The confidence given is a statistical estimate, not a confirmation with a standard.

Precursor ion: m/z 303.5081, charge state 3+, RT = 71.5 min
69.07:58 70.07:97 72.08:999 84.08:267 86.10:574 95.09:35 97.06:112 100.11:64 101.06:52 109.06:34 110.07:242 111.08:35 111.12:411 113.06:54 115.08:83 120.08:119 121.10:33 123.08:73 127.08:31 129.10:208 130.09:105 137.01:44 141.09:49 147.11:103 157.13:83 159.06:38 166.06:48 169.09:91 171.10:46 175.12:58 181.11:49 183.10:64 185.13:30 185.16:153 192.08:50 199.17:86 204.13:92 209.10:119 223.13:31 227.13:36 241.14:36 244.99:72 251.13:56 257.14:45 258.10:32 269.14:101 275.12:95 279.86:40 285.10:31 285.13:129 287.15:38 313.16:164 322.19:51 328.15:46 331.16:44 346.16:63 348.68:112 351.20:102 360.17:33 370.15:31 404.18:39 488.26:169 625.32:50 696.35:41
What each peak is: 147.11 y1 | 204.13 y2 | 351.20 y3 | 488.26 y4 | 625.32 y5 | 313.16 y5++ | 696.35 y6 | 348.68 y6++ | 129.10 y1-H2O | 130.09 y1-NH3 | 185.16 a2 | 157.13 int. LA-CO | 181.11 int. AH-CO | 185.13 int. LA | 209.10 int. AH | 257.14 int. HF-CO | 275.12 int. HH | 285.13 int. HF | 322.19 int. LAH | 346.16 int. AHH | 72.08 imm. V | 84.08 imm. K-NH3 | 86.10 imm. L/I | 110.07 imm. H | 120.08 imm. F
Best candidate: VLAHHFGK
Match confidence: 99%
Mods: none
Formula: C43H65N13O9
Share of listed intensity explained: 63%
Backbone bonds with an ion: 6 of 7
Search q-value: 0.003
Neutral mass: 907.502 Da
Termini: one end was not made by the enzyme
Order not shown by the fragments: V1-L2

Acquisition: Organisms in this study: Macaca mulatta and Rattus norvegicus. Recorded for this sample: material: dorsolateral prefrontal cortex; time: 19.5 years of age; age group: aged, low tau phosphorylation; extract: heat-stable fraction, total lysate (unenriched). The digestion used trypsin. Recorded on Q Exactive.